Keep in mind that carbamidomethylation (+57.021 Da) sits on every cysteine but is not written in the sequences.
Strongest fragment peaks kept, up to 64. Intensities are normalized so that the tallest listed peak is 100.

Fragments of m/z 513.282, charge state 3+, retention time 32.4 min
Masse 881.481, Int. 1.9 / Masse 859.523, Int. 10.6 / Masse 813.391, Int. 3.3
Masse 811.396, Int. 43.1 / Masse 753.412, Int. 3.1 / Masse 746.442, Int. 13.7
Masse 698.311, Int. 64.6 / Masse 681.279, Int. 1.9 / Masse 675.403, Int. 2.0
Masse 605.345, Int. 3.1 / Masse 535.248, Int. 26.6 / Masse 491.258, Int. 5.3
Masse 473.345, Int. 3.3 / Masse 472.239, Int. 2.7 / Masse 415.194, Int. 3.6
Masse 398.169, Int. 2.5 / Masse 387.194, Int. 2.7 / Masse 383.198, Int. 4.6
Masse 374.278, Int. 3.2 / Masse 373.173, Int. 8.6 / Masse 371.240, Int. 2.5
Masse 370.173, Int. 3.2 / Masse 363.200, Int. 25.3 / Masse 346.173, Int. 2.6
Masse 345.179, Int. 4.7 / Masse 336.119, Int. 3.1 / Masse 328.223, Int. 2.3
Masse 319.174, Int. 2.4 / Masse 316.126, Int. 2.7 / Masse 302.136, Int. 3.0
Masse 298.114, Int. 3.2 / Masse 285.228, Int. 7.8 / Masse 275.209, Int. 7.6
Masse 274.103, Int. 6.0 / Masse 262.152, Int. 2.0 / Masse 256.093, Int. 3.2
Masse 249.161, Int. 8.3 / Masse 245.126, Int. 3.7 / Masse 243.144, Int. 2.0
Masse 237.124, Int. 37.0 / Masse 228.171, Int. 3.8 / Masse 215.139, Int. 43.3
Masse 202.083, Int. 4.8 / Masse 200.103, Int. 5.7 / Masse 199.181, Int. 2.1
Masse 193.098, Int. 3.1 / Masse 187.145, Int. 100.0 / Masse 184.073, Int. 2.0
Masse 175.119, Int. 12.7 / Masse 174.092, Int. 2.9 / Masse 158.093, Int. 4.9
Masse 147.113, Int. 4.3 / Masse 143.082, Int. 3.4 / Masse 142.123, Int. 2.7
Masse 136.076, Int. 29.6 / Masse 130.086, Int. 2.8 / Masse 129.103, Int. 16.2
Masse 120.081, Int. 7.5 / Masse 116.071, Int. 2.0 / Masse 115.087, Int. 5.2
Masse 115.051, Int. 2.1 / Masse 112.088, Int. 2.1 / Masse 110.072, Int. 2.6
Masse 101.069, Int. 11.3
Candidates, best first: {"TYGGSNVIASDVVKK": "confident, 99%"}
Modifications: none
Elemental formula: C67H112N18O23
Theoretical neutral mass: 1536.8148 Da
Intensity explained: 21%
Backbone bonds with an ion: 7 of 14
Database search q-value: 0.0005
Precursor neutral mass: 1536.824 Da
Fragment matches:
237.124  a2
136.076  Imm-Y
129.103  y1-H2O
746.442  y7
859.523  y8
275.209  y2
147.113  y1
473.345  y4
374.278  y3
130.086  y1-NH3
675.403  y6

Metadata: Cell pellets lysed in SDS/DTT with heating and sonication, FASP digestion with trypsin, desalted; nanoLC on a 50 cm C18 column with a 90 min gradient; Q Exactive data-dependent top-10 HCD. Sample details: material: cell pellet. Proteins were proteolysed with trypsin. Spectra from Q Exactive.